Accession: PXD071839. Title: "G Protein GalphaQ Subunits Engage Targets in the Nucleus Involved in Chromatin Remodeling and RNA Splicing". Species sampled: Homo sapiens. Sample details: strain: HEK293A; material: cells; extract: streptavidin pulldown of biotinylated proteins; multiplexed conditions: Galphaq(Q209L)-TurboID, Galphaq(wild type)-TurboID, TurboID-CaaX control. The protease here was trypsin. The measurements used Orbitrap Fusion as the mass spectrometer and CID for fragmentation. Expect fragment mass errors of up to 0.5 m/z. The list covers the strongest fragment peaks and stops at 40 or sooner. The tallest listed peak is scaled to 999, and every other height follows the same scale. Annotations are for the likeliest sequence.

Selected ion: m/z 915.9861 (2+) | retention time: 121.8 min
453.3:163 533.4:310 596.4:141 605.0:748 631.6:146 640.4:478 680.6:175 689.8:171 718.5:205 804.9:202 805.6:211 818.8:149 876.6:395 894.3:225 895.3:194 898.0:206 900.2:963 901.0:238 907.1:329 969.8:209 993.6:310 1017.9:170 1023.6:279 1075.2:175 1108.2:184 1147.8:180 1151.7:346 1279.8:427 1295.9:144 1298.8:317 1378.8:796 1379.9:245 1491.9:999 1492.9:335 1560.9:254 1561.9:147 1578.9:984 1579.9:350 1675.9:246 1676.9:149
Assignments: y4 = 453.3; y7 = 680.6; y13 = 1298.8; b2 = 533.4; b4 = 718.5; b5 = 805.6; b6 = 876.6; b7 = 1023.6; b8 = 1151.7; b10 = 1279.8; b11 = 1378.8; b12 = 1491.9; b13 = 1578.9; b14 = 1675.9; b13-H2O = 1560.9; parent-H2O^2 = 907.1; b11+i = 1379.9; b12+i = 1492.9; b13+i = 1579.9; b14+i = 1676.9
Top candidate: [TMTpro]-LDNASAFQGAVISPH (prob. 0.99)
Matched intensity: 58%
Bonds covered: 11 of 14
Observed mass: 1829.958 Da
Peptide ends: one end was not made by the enzyme